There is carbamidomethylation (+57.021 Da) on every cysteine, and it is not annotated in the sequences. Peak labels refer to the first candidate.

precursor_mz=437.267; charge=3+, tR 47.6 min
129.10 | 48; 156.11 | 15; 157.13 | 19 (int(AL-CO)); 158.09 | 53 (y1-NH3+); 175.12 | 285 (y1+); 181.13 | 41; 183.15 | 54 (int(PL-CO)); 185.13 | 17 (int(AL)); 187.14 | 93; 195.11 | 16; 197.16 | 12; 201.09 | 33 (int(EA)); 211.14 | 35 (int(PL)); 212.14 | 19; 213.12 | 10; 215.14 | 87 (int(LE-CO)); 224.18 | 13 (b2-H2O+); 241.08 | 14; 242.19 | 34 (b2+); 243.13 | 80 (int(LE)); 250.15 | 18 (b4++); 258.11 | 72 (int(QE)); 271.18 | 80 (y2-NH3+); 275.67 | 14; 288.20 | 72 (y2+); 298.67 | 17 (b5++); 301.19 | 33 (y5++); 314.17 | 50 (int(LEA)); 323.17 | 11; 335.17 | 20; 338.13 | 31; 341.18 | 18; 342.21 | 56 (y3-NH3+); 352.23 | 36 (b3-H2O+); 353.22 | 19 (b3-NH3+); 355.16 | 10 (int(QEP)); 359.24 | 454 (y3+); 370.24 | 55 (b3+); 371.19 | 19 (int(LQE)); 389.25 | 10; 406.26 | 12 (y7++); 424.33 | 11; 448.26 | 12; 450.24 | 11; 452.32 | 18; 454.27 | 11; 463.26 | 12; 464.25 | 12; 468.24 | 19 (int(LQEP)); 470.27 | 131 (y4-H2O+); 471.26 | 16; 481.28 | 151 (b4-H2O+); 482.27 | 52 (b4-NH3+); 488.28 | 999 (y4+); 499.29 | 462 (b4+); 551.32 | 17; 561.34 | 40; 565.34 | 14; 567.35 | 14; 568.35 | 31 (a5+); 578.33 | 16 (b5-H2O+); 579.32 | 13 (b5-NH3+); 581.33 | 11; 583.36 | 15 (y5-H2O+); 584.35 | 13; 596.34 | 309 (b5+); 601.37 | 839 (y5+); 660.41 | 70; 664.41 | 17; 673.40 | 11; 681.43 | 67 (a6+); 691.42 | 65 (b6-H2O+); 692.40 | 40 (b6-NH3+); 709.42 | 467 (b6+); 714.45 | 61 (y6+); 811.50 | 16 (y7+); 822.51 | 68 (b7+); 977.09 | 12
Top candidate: KLQEPLLEALR - 99%
Chemical formula: C59H104N16O17 | Protein match: Retinoic acid receptor gamma (RARG, P13631) | Residues: 352-362 | Protein's organism: Homo sapiens | Precursor neutral mass: 1308.779 Da

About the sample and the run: Source organism: Homo sapiens. For these spectra the fragmentation method was HCD.